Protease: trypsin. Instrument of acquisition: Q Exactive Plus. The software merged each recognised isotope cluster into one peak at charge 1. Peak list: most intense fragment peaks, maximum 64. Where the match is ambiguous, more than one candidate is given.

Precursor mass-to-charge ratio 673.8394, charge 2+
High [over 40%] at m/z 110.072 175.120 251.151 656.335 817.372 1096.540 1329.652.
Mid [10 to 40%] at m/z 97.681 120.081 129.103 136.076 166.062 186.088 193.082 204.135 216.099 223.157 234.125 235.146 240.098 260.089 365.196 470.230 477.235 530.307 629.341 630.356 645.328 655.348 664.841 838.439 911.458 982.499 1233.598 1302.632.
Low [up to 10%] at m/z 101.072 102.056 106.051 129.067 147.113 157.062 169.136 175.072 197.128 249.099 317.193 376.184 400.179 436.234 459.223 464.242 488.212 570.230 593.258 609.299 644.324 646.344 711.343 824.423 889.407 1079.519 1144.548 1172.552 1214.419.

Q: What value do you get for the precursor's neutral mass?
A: The expression (m/z − 1.00728) × 2 evaluates to 1345.664 Da.

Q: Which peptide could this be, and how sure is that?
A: LHNASLTYNGTR
Probability: 0.90

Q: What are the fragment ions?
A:
1096.540	y10
175.120	y1
251.151	b2
110.072	imm(H)
982.499	y9
1233.598	y11
136.076	imm(Y)
911.458	y8
186.088	int NA
365.196	b3
223.157	a2
664.841	parent-H2O²⁺
711.343	y6
1079.519	y10-NH3
436.234	b4
824.423	y7

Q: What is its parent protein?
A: Uncharacterized protein (HWQ14_14685, A0A7H8UG53), residues 47 to 58.

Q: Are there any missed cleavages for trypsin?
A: No missed sites.